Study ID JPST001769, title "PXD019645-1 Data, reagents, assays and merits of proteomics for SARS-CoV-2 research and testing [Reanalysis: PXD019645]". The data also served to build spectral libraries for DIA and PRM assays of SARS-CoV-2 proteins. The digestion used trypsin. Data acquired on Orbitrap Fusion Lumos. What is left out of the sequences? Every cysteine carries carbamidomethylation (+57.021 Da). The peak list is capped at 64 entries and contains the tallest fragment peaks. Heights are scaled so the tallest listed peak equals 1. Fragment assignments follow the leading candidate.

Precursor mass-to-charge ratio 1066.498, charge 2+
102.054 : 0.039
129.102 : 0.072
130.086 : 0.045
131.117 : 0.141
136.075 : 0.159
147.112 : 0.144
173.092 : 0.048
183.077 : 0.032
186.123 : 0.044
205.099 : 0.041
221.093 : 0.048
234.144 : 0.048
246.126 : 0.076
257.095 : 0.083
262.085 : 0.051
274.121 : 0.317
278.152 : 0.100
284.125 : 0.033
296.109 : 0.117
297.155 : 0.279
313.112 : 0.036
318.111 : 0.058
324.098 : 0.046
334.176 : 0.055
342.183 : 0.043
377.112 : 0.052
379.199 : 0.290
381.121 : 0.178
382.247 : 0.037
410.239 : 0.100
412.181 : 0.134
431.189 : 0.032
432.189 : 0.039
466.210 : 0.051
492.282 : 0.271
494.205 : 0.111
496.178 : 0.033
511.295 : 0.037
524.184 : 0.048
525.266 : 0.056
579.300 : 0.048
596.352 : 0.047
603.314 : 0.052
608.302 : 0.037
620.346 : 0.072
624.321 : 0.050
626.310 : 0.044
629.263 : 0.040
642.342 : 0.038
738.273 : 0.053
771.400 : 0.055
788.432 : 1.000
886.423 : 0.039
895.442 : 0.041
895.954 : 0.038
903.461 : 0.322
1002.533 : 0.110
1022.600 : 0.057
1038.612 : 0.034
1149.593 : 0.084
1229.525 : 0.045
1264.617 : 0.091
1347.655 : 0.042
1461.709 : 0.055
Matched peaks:
- y1 +K, 147.112
- y2 +M, 278.152
- y3 +T, 379.199
- y4 +I, 492.282
- y5 +Q, 620.346
- y7 +PA, 788.432
- y8 +D, 903.461
- y9 +V, 1002.533
- y10 +F, 1149.593
- y11 +D, 1264.617
- b2 +LC, 274.121
- b4 +YG, 494.205
- b10, 1229.525
- y1-18, 129.102
- y1-17, 130.086
- y5-17, 603.314
- y7-17, 771.400
- y8-17, 886.423
- y12-64, 1347.655
- a2, 246.126
- a4, 466.210
- int. YG, 221.093
- int. NM(+15.99), 262.085
- int. DPA, 284.125
- int. PAQ, 297.155
- int. CY, 324.098
- int. YGL, 334.176
- int. NM(+15.99)D, 377.112
- int. CYG, 381.121
- int. PAQI, 410.239
- int. DPAQ, 412.181
- int. GLNM(+15.99), 432.189
- imm(Y), 136.075
Match: LCYGLNM(+15.99)DFVDPAQITMK (confidence 0.99)
PTMs: oxidation on M7
Elemental formula: C93H146N22O29S3
Theoretical neutral mass: 2130.9788 Da
Matched intensity: 75%
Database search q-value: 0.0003
Residues the ladder does not order: L1-C2, Y3-G4, L5-M7, P12-A13